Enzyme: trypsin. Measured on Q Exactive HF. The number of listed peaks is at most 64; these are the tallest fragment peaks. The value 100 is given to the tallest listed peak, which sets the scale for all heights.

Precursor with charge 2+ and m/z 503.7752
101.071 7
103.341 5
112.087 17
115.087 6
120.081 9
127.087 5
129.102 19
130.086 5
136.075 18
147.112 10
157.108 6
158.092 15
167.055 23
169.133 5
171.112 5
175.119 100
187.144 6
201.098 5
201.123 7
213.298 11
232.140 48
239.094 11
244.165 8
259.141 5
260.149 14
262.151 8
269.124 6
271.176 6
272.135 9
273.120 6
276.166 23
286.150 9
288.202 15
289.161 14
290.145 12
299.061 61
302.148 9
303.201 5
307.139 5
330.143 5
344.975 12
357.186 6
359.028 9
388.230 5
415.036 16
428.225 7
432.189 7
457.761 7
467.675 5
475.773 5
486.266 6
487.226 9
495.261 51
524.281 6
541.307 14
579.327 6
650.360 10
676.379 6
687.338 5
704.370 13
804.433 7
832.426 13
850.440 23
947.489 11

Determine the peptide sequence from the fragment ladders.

The uncharged mass of the precursor at m/z 503.7752 (2+) is 1005.536 Da.

y ladder, starting at 19.018 for water plus a proton, read from the C-terminus:
y1 175.119: +156.101 = R
y(n) 579.327: +404.208 = an unread stretch
y(n) 650.360: +71.033 = A
y(n) 850.440: +200.080 = a gap that may be A + E (this step gives no order)
Between the last y ion and the whole peptide (MH+): 156.10 = R

Reading from the N-terminal end, the b series starts at a proton (1.007):
b(n) 357.186: +356.179 = an unread stretch
b(n) 428.225: +71.039 = A
b(n) 541.307: +113.082 = L/I
b(n) 704.370: +163.063 = Y
b(n) 832.426: +128.056 = Q
From the last b ion to the whole peptide (MH+, less water): 156.11 = R

So far the sequence reads R(200.080 Da)ALYQR, with masses in place of the unread parts. Any L could be I.

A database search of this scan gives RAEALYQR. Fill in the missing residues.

- AE: calculated 200.080, observed 200.080
The peptide's calculated mass is 1005.536 Da.

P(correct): 98%
Peaks accounted for: {"175.12": "y1", "579.33": "y4", "650.36": "y5", "850.44": "y7", "357.19": "b3", "428.23": "b4", "541.31": "b5", "704.37": "b6", "832.43": "b7", "157.11": "y1-H2O", "158.09": "y1-NH3", "286.15": "y2-NH3", "524.28": "b5-NH3", "262.15": "b5-H2O²⁺", "687.34": "b6-NH3", "676.38": "a6", "804.43": "a7", "495.26": "precursor-NH3²⁺", "101.07": "imm(Q)", "112.09": "imm(R-NH3)", "136.08": "imm(Y)"}